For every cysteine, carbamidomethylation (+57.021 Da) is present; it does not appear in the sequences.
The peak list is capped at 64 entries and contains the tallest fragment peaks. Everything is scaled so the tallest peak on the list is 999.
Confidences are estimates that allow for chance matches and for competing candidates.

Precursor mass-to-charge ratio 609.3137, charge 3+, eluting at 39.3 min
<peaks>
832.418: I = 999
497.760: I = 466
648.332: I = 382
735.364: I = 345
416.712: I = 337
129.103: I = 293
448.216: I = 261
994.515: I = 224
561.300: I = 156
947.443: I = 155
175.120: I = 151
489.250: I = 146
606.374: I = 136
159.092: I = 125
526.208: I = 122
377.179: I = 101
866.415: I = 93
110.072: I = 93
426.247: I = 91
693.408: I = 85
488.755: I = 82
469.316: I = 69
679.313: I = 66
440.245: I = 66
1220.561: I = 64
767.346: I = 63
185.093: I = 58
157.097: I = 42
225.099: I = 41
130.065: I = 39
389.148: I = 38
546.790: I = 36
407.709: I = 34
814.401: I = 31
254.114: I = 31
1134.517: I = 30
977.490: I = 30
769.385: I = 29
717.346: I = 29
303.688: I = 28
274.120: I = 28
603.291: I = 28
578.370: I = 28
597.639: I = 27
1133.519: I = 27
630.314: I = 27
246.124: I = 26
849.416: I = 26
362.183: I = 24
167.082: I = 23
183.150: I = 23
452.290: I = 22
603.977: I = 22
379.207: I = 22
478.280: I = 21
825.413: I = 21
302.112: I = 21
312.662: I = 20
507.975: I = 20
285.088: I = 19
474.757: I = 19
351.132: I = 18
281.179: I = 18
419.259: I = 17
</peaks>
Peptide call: KVQIHSWDPSSLASDR
Reliability: high
Formula: C79H124N24O26; Precursor error: +4.1 ppm; Share of listed intensity explained: 84%; Bond coverage: 12 of 15
Fragment annotation:
<peaks>
832.418: I = 999 "y8"
497.760: I = 466 "b8++"
648.332: I = 382 "y6"
735.364: I = 345 "y7"
416.712: I = 337 "y8++"
129.103: I = 293 "?"
448.216: I = 261 "y4"
994.515: I = 224 "b8"
561.300: I = 156 "y5"
947.443: I = 155 "y9"
175.120: I = 151 "y1"
489.250: I = 146 "b8-NH3++"
606.374: I = 136 "b5"
159.092: I = 125 "immonium W"
526.208: I = 122 "internal HSWD"
377.179: I = 101 "y3"
866.415: I = 93 "?"
110.072: I = 93 "immonium H"
426.247: I = 91 "?"
693.408: I = 85 "b6"
488.755: I = 82 "b8-H2O++"
469.316: I = 69 "b4"
679.313: I = 66 "y12++"
440.245: I = 66 "b7++"
1220.561: I = 64 "y11"
767.346: I = 63 "?"
185.093: I = 58 "internal PS"
157.097: I = 42 "internal PS-CO"
225.099: I = 41 "internal HS"
130.065: I = 39 "?"
389.148: I = 38 "internal SWD"
546.790: I = 36 "?"
407.709: I = 34 "y8-H2O++"
814.401: I = 31 "y8-H2O"
254.114: I = 31 "?"
1134.517: I = 30 "y10 13C"
977.490: I = 30 "b8-NH3"
769.385: I = 29 "?"
717.346: I = 29 "y7-H2O"
303.688: I = 28 "b5++"
274.120: I = 28 "internal SW"
603.291: I = 28 "?"
578.370: I = 28 "?"
597.639: I = 27 "?"
1133.519: I = 27 "y10"
630.314: I = 27 "y6-H2O"
246.124: I = 26 "internal SW-CO"
849.416: I = 26 "y15++"
362.183: I = 24 "?"
167.082: I = 23 "internal PS-H2O"
183.150: I = 23 "?"
452.290: I = 22 "b4-NH3"
603.977: I = 22 "?"
379.207: I = 22 "internal QIH"
478.280: I = 21 "internal VQIH"
825.413: I = 21 "?"
302.112: I = 21 "internal WD"
312.662: I = 20 "?"
507.975: I = 20 "?"
285.088: I = 19 "?"
474.757: I = 19 "?"
351.132: I = 18 "?"
281.179: I = 18 "?"
419.259: I = 17 "?"
</peaks>

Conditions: Sample source (organism): Homo sapiens. For digestion, trypsin was used. Precursors were fragmented using HCD.